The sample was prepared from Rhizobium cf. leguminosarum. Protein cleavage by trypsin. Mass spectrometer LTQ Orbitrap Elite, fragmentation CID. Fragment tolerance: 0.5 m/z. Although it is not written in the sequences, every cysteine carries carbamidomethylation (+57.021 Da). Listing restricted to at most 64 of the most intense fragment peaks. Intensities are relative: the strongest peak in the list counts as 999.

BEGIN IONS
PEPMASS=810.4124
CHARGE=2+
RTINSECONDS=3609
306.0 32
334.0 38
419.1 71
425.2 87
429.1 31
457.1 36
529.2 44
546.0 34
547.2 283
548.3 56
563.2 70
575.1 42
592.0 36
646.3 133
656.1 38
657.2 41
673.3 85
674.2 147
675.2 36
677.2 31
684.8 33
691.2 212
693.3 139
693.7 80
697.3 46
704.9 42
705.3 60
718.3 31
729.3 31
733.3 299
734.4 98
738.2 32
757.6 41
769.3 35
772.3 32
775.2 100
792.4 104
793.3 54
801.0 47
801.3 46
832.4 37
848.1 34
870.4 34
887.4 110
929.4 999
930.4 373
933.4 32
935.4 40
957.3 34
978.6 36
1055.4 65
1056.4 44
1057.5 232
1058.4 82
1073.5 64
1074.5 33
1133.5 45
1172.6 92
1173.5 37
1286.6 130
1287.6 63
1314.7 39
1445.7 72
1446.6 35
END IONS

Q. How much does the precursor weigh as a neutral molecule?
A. With 1.00728 as the proton mass, (m/z − 1.00728) × 2 = 1618.810 Da.

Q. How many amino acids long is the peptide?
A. Residues: 14.

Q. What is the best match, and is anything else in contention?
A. AYVNDQPVSVQLMR
Probability: 0.99

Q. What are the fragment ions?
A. 334.0 (b3), 419.1 (y3), 547.2 (y4), 548.3 (y4+i), 563.2 (b5), 646.3 (y5), 673.3 (b6-H2O), 674.2 (b6-NH3), 675.2 (b6-NH3+i), 691.2 (b6), 693.3 (y12^2), 733.3 (y6), 734.4 (y6+i), 775.2 (y13^2), 801.3 (p-H2O^2), 832.4 (y7), 870.4 (b8-NH3), 887.4 (b8), 929.4 (y8), 930.4 (y8+i), 957.3 (b9-NH3), 1055.4 (b10-H2O), 1057.5 (y9), 1058.4 (y9+i), 1073.5 (b10), 1074.5 (b10+i), 1172.6 (y10), 1286.6 (y11), 1287.6 (y11+i), 1314.7 (b12), 1445.7 (b13), 1446.6 (b13+i)